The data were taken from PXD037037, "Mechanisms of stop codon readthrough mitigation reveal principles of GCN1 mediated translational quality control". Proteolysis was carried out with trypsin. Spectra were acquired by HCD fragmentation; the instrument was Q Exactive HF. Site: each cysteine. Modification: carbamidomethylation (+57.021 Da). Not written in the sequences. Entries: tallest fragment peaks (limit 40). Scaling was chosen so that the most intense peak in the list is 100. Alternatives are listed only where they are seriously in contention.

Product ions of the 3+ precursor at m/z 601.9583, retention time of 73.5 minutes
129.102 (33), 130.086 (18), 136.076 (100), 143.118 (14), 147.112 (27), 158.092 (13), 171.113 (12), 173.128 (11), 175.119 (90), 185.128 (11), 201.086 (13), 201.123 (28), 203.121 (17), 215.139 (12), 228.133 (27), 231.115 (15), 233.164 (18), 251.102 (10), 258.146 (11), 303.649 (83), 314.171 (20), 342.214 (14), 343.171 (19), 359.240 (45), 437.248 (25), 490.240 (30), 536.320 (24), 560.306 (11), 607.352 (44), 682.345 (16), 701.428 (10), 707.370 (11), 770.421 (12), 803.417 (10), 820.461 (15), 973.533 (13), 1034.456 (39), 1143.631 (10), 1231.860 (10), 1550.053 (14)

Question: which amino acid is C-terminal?
Arginine (R)

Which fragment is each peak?
175.119 = y1 | 437.248 = y3 | 536.320 = y4 | 607.352 = y5 | 770.421 = y6 | 343.171 = b3 | 490.240 = b4 | 1034.456 = b9 | 158.092 = y1-NH3 | 143.118 = AV-CO internal | 171.113 = AV internal | 173.128 = LS-CO internal | 201.123 = LS internal | 136.076 = imm. Y

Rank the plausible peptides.
RADFLSNDDYAVYVR
ID confidence: confident